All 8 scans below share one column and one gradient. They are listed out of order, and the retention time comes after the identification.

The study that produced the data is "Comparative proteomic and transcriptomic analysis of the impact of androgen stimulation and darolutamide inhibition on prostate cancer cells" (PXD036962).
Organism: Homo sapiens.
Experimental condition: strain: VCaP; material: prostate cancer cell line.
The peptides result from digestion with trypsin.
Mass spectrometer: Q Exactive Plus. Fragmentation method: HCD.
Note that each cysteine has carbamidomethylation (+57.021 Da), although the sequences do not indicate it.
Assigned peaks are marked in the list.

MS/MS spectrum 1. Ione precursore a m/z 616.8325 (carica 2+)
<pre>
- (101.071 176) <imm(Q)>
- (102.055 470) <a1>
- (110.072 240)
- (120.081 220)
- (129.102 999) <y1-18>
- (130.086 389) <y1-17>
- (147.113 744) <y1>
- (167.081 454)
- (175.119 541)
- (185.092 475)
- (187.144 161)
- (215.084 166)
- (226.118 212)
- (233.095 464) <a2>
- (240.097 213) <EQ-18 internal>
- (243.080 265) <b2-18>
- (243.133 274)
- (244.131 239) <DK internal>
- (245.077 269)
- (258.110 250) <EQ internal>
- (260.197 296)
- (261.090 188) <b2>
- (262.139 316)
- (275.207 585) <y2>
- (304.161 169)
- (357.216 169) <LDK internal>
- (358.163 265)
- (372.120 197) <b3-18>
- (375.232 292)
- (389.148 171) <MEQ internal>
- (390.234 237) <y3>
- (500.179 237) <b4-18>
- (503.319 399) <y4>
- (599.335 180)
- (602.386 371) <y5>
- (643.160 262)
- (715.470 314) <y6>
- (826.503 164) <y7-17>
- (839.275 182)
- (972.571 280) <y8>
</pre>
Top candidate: EMEQLVLDKK - confident
Retention time: 43.7 min

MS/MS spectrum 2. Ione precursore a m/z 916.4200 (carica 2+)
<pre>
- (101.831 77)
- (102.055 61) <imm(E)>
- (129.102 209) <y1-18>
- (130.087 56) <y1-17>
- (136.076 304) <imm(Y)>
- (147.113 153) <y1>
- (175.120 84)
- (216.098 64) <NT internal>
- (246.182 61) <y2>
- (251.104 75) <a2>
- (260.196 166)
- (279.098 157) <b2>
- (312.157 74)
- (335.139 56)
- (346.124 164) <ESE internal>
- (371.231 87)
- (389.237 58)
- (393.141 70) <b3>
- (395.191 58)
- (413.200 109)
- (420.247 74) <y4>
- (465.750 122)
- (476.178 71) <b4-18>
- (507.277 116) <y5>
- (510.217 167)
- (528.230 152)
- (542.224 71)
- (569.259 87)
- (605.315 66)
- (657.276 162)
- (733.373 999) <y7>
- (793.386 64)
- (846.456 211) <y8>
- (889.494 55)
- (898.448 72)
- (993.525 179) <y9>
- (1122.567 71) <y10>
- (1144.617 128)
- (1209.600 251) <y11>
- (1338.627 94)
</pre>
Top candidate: YDNTESEFLPESSSVK - confident
Retention time: 55.8 min

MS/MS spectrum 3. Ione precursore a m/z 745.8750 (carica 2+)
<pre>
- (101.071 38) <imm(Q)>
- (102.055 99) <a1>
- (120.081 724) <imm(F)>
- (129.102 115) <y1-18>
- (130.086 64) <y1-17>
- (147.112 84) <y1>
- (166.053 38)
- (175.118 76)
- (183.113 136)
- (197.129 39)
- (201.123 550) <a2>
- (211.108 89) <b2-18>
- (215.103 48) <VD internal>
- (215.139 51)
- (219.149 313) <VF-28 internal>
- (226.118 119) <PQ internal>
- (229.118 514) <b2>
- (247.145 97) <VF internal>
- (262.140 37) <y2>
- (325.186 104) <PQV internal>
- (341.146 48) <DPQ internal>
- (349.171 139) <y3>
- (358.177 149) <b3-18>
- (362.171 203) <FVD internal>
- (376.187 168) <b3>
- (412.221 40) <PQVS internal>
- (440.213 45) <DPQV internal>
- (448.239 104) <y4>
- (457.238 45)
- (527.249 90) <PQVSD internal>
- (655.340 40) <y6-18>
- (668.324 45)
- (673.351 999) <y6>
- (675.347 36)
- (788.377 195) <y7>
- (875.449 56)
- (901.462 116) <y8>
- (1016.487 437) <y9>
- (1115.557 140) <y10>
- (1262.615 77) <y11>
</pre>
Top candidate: EVFVDIDPQVSDK - confident
Retention time: 63.8 min

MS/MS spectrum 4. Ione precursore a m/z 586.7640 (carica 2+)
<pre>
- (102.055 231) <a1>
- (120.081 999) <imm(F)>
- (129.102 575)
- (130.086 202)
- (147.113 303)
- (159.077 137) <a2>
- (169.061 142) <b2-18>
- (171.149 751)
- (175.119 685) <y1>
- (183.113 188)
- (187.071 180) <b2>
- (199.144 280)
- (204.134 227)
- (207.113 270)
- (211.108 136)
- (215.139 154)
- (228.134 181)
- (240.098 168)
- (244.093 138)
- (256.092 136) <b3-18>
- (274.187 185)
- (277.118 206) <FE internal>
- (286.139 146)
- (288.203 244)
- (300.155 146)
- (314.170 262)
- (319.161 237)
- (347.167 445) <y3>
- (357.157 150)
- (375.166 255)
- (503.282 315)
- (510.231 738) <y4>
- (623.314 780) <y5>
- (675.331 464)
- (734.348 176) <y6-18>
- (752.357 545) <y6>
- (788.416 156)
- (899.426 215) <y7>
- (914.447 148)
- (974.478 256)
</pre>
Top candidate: EGSFELYGDR - confident
Retention time: 51.1 min

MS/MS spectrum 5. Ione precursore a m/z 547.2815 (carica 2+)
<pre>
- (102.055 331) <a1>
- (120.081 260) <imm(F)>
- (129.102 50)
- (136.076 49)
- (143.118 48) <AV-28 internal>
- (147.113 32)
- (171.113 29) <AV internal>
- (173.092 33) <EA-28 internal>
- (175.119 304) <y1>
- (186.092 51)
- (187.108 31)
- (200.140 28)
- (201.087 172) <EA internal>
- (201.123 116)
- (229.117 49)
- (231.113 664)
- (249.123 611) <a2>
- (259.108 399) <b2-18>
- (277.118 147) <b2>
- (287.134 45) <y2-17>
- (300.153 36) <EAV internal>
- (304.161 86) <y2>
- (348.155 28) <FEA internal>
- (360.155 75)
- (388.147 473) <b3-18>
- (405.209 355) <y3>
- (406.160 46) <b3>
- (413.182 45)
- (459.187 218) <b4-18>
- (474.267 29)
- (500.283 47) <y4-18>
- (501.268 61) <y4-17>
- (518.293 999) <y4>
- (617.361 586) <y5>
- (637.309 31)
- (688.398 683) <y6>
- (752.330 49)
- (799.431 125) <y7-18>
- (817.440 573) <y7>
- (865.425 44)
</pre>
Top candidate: EFEAVLTER - confident
Retention time: 54.2 min

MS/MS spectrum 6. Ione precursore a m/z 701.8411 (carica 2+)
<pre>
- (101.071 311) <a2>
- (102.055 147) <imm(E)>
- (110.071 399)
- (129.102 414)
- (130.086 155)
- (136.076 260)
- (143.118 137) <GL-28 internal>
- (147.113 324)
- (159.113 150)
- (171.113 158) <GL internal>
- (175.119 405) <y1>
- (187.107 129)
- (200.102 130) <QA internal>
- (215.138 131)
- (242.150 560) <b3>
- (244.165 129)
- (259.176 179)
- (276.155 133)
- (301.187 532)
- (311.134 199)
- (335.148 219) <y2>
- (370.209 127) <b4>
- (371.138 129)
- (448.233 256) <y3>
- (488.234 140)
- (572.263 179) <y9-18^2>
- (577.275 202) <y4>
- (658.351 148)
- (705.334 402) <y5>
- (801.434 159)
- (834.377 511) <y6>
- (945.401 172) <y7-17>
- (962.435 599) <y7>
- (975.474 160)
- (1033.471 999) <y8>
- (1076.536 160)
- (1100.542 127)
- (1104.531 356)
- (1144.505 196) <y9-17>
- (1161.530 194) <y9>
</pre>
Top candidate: AGLQAQEQELCR - confident
Retention time: 40.1 min

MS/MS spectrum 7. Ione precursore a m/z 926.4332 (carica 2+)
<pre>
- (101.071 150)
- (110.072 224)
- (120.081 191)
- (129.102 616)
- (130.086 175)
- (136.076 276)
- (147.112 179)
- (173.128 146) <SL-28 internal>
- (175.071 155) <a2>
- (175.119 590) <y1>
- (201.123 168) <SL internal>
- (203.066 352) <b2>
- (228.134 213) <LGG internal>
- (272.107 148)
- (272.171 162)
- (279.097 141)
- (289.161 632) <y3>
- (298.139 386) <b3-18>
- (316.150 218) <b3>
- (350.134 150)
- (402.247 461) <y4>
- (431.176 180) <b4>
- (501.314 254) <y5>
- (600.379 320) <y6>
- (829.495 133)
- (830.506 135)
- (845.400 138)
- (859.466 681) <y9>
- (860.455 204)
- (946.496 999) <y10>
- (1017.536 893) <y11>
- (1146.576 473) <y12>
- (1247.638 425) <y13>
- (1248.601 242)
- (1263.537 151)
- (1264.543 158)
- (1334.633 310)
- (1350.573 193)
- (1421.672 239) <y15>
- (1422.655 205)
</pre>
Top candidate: DSLDSSTEASGSDVVLGGR - confident
Retention time: 51.4 min

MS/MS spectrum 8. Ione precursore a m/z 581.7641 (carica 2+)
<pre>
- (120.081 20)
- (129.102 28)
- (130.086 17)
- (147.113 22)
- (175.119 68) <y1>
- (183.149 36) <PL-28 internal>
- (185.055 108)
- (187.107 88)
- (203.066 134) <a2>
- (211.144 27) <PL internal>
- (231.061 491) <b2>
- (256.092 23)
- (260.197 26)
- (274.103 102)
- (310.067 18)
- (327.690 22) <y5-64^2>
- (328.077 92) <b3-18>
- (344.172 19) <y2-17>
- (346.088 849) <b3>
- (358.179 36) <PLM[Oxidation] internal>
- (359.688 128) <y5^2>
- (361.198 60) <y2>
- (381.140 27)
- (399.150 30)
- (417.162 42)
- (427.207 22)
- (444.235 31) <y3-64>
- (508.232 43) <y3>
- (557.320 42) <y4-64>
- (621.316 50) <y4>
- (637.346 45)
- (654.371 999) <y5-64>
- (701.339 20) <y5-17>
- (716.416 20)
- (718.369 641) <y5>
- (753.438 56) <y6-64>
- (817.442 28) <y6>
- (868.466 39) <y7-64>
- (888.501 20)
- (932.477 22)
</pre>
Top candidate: DDDVPLM[Oxidation]WR - confident
Retention time: 60.4 min